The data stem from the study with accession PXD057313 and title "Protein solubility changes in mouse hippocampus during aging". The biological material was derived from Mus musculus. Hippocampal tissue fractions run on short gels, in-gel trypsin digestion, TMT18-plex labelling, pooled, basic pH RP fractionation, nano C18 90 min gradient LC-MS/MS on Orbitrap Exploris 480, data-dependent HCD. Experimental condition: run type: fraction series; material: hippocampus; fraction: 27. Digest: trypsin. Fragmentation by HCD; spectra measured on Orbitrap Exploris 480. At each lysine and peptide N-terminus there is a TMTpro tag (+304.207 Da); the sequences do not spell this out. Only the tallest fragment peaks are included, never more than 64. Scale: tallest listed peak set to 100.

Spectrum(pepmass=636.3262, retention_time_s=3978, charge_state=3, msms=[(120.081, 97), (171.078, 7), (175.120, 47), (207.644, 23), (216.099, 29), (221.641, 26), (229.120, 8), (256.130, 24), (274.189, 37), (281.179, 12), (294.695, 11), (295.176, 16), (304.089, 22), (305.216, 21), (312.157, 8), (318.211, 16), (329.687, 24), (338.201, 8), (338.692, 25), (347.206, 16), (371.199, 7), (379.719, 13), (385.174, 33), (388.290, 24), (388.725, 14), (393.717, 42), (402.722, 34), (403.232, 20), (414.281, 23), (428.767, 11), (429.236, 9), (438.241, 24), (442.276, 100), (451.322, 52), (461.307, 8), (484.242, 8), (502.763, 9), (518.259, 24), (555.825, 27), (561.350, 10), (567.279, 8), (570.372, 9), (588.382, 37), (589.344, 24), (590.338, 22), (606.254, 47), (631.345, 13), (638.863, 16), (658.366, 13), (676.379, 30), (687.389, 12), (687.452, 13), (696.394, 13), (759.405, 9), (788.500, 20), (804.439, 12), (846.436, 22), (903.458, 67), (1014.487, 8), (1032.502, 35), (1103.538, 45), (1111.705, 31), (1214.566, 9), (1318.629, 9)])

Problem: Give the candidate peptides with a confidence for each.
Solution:
1. HFSQAEGSQLDEVR | almost certain

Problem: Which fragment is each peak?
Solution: {"120.08": "imm(F)", "175.12": "y1", "216.10": "internal SQ", "221.64": "b1^2+", "229.12": "internal LD", "274.19": "y2", "295.18": "b2^2+", "305.22": "whole tag", "329.69": "b3-H2O^2+", "338.69": "b3^2+", "371.20": "y6-H2O^2+", "393.72": "b4-H2O^2+", "402.72": "b4^2+", "403.23": "y3", "414.28": "a1", "429.24": "b5-H2O^2+", "438.24": "b5^2+", "442.28": "b1", "502.76": "b6^2+", "518.26": "y4", "561.35": "a2", "589.34": "b2", "631.35": "y5", "658.37": "b3-H2O", "676.38": "b3", "759.41": "y6", "804.44": "b4", "846.44": "y7", "903.46": "y8", "1014.49": "y9-H2O", "1032.50": "y9", "1103.54": "y10", "1214.57": "y11-NH3", "1318.63": "y12"}

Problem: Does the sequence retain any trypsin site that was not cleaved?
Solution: Count: 0.

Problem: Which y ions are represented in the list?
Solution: y1, y2, y3, y4, y5, y6, y7, y8, y9, y10 and y12.

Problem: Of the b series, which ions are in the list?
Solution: b1, b2, b3, b4, b5 and b6.

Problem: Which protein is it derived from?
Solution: E3 ubiquitin-protein transferase MAEA (Maea, Q4VC33), residues 224 to 237.